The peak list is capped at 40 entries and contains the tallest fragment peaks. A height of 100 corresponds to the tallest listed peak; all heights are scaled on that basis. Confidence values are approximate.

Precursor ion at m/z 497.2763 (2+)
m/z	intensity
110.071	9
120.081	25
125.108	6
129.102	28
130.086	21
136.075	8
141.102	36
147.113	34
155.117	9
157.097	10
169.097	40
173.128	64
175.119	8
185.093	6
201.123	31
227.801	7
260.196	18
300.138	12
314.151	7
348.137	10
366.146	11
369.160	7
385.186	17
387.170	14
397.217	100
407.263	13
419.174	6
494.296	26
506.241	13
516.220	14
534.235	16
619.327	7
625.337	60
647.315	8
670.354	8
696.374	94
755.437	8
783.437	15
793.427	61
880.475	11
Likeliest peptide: LSPAMSFLK
Confidence: confident
Molecular formula: C46H76N10O12S | Explained intensity: 81% | Backbone bonds with an ion: 7 of 8 | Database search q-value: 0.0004 | Neutral mass: 992.538 Da
Fragment matches: 120.081 -> immonium F | 129.102 -> y1-H2O | 130.086 -> y1-NH3 | 141.102 -> int. PA-CO | 147.113 -> y1 | 157.097 -> int. SP-CO | 169.097 -> int. PA | 173.128 -> a2 | 185.093 -> int. SP | 201.123 -> b2 | 260.196 -> y2 | 300.138 -> int. PAM | 348.137 -> int. MSF-H2O | 366.146 -> int. MSF | 387.170 -> int. SPAM | 397.217 -> y7 2+ | 407.263 -> y3 | 494.296 -> y4 | 534.235 -> int. PAMSF | 625.337 -> y5 | 696.374 -> y6 | 793.427 -> y7

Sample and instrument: The sample analysed here came from Mus musculus. Cleavage enzyme: trypsin. Spectra were acquired by HCD fragmentation; the instrument was Orbitrap Exploris 480.